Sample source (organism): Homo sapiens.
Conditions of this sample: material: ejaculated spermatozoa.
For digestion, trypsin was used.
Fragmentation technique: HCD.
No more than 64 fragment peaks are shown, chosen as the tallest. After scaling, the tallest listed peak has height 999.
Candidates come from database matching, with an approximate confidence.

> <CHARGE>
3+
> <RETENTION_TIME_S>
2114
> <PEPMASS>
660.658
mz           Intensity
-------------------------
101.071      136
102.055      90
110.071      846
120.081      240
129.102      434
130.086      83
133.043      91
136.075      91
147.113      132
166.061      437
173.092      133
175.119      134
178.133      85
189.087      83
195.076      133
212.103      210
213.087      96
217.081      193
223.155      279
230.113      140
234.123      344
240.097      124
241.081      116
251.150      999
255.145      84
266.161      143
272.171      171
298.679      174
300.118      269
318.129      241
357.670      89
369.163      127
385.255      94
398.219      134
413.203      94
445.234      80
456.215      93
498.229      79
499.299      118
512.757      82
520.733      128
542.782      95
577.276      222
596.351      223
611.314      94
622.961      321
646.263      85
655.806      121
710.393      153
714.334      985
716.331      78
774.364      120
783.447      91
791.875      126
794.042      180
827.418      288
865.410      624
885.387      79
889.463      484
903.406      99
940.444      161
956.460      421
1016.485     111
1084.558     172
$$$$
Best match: LHFEMTHKEIPC[Carbamidomethyl]QGPR (prob. 99%)
Mods: carbamidomethylation on C12
Chemical formula: C86H134N26O24S2
Theoretical neutral mass: 1978.9506 Da
Cleavages seen: 10 of 15
Protein match: A-kinase anchor protein 3 (AKAP3, O75969)
Location: 97-112
Neutral mass: 1978.952 Da
Order not fixed by the main ion series: E4-T6, P11-G14
Assigned peaks:
101.071 → Imm-Q
102.055 → Imm-E
110.071 → Imm-H
120.081 → Imm-F
133.043 → Imm-C(cam)
175.119 → y1
223.155 → a2
251.150 → b2
255.145 → y2-17
266.161 → int HK
272.171 → y2
357.670 → y6^2
398.219 → b3
512.757 → b8^2
542.782 → y9^2
577.276 → b9^2
611.314 → y10^2
622.961 → y15^3
714.334 → y6
791.875 → y13^2
827.418 → y7
865.410 → y14^2
956.460 → y8
1084.558 → y9